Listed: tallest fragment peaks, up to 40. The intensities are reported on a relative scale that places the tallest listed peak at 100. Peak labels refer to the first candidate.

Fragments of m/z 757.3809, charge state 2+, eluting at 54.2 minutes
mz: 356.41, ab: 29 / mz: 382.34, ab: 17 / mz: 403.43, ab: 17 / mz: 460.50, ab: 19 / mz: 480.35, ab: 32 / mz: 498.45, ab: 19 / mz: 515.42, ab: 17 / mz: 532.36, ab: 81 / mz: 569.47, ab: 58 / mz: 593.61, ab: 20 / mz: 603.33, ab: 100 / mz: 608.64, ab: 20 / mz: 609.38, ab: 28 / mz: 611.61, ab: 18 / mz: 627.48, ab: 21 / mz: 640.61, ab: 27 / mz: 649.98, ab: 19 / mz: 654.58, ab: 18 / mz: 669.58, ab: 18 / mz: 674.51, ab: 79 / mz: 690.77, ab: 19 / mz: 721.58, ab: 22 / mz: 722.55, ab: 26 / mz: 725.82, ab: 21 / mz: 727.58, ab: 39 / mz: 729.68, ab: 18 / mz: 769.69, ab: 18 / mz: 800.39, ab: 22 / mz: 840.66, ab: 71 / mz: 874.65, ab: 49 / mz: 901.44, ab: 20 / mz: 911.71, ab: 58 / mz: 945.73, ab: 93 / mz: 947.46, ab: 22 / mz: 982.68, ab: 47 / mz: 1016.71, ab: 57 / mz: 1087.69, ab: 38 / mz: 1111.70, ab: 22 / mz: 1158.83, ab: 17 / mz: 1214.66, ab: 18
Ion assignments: 356.41 [b5]; 403.43 [y3]; 480.35 [b7-H2O]; 498.45 [b7]; 515.42 [y4-NH3]; 532.36 [y4]; 569.47 [b8]; 603.33 [y5]; 640.61 [b9]; 674.51 [y6]; 727.58 [y7-H2O]; 769.69 [b10]; 840.66 [b11]; 874.65 [y8]; 911.71 [b12]; 945.73 [y9]; 982.68 [b13]; 1016.71 [y10]; 1087.69 [y11]; 1111.70 [b14]; 1158.83 [y12]
Best candidate: AAAAAAAAAEAAAEIDR, probability 99%
Chemical formula: C62H104N20O24 | Monoisotopic mass: 1512.7532 Da | Error: -4.0 ppm | Bonds covered: 10 of 16 | Protein: Methylcytosine dioxygenase TET (Tet, M9NEY8) | Protein positions: 1301-1317 | Taxon: Drosophila melanogaster | Neutral mass: 1512.747 Da | Order taken from the database: I15-R17

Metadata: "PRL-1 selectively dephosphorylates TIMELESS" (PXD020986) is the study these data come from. Species of origin: Drosophila melanogaster. S2 cells transfected with kinases, tagged TIM/PER and PRL-1 or PRL-1 dsRNA; copper induction, MG132 and cycloheximide; immunoprecipitation, SDS-PAGE band excision, in-gel digestion; LTQ Orbitrap Elite phosphosite identification (Proteome Discoverer msf results). Conditions of this sample: strain: S2; material: cells, immunoprecipitated gel band. The digestion used trypsin. Fragmentation by CID; spectra measured on LTQ Orbitrap Elite. MS2 resolution: low (0.5 m/z tolerance).